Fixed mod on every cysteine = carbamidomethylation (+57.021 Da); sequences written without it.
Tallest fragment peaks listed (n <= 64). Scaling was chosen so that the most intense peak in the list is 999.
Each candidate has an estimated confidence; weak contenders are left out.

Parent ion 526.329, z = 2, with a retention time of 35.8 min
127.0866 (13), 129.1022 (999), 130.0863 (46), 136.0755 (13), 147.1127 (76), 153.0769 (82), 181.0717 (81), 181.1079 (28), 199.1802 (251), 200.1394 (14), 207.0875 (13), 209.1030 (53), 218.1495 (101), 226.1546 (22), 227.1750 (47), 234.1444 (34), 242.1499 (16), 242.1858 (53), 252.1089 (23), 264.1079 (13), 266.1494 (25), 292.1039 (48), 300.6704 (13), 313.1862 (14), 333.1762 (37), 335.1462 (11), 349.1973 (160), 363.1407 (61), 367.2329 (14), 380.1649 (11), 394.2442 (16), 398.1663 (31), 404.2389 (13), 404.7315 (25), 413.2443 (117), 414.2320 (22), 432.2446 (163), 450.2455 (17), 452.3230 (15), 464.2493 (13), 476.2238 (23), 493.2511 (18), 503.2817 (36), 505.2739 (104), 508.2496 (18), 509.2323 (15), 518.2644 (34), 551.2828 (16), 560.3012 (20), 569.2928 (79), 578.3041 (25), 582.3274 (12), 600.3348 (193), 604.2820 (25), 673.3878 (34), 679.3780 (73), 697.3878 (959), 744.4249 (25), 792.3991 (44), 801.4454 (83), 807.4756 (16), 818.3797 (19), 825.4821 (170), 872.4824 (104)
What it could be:
- LIKPPAPTSK (99%)
Modifications: none
Chemical formula: C49H86N12O13
Matched intensity: 72%
Bond coverage: 7 of 9
Matched peaks:
mz,ion
129.1022,y1-H2O
130.0863,y1-NH3
147.1127,y1
199.1802,a2
226.1546,internal KP
227.1750,b2
234.1444,y2
242.1858,internal IK
266.1494,internal PPA
300.6704,y6^2
349.1973,y7^2
394.2442,internal KPPA
404.2389,y8-H2O^2
404.7315,y8-NH3^2
413.2443,y8^2
414.2320,y4-H2O
432.2446,y4
452.3230,b4
464.2493,internal PPAPT
503.2817,y5
551.2828,internal PPAPTS
582.3274,y6-H2O
600.3348,y6
679.3780,y7-H2O
697.3878,y7
807.4756,y8-H2O
825.4821,y8

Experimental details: The enzyme used for digestion was trypsin. Fragmentation by HCD; spectra measured on Orbitrap Exploris 480.